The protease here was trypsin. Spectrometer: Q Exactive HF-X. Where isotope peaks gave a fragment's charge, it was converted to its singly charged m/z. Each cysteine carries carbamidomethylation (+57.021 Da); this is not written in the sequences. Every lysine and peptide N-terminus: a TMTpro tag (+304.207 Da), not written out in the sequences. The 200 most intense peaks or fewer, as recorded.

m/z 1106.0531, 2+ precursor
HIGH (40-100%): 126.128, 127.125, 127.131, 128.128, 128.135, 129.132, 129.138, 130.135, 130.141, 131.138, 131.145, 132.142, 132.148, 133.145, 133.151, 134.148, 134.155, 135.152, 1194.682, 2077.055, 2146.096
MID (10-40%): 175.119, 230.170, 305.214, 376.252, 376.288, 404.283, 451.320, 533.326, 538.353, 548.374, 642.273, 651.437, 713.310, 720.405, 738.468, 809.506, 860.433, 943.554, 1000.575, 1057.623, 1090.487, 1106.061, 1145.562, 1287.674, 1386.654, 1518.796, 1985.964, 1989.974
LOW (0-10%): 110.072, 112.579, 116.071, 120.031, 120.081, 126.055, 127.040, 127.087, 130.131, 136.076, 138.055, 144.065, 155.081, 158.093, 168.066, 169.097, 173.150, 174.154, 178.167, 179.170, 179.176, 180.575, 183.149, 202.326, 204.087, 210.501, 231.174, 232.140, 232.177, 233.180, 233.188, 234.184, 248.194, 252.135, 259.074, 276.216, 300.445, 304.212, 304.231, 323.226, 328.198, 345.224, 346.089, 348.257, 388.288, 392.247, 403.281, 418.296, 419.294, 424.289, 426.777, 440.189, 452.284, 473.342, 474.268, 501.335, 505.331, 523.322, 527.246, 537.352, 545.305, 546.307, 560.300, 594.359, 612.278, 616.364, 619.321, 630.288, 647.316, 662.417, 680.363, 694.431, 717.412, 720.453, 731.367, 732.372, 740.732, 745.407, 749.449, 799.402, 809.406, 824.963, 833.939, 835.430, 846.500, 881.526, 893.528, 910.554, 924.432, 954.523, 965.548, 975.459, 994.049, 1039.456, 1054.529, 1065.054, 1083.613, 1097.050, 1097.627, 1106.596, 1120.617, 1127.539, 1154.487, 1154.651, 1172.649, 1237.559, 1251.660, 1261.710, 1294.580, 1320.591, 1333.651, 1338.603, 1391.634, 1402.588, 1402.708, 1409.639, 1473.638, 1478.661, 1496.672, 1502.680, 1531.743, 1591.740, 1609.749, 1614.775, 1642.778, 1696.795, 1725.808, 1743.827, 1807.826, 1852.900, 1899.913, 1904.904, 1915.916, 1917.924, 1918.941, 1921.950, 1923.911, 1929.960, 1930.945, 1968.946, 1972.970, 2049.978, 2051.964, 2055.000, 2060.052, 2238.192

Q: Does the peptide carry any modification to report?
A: Yes, record oxidation on M3.

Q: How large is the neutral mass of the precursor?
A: First m/z − 1.00728, then × 2: 2210.092 Da.

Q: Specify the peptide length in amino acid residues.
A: It has 14 residues.

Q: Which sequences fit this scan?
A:
- VEM(+15.99)EDDDFTASLSK: confident, 99%

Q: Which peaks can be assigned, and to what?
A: 120.081 immonium F, 126.128 tag reporter, 127.125 tag reporter, 127.131 tag reporter, 128.128 tag reporter, 128.135 tag reporter, 129.132 tag reporter, 129.138 tag reporter, 130.131 tag reporter, 130.135 tag reporter, 130.141 tag reporter, 131.138 tag reporter, 131.145 tag reporter, 132.142 tag reporter, 132.148 tag reporter, 133.145 tag reporter, 133.151 tag reporter, 134.148 tag reporter, 134.155 tag reporter, 135.152 tag reporter, 305.214 cleaved tag, 346.089 internal DDD, 376.288 a1, 404.283 b1, 451.320 y1, 505.331 a2, 533.326 b2, 538.353 y2, 616.364 b3-CH4SO, 651.437 y3, 680.363 b3, 720.453 y4-H2O, 738.468 y4, 745.407 b4-CH4SO, 809.406 b4, 809.506 y5, 860.433 b5-CH4SO, 893.528 y6-NH3, 910.554 y6, 924.432 b5, 975.459 b6-CH4SO, 1039.456 b6, 1057.623 y7, 1090.487 b7-CH4SO, 1097.050 precursor-H2O 2+, 1106.061 precursor 2+, 1154.487 b7, 1172.649 y8, 1237.559 b8-CH4SO, 1287.674 y9, 1338.603 b9-CH4SO, 1402.708 y10, 1409.639 b10-CH4SO, 1473.638 b10, 1496.672 b11-CH4SO, 1531.743 y11, 1609.749 b12-CH4SO, 1614.775 y12-CH4SO, 1696.795 b13-CH4SO, 1743.827 y13-CH4SO, 1807.826 y13

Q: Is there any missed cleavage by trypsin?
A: No missed cleavages.

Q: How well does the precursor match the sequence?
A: The calculated m/z equals 1106.0528; accordingly, the error equals +0.3 ppm.

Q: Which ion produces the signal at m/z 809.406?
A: Assignment for m/z 809.406: b4, i.e. the first 4 residues (VEME), charge 1+.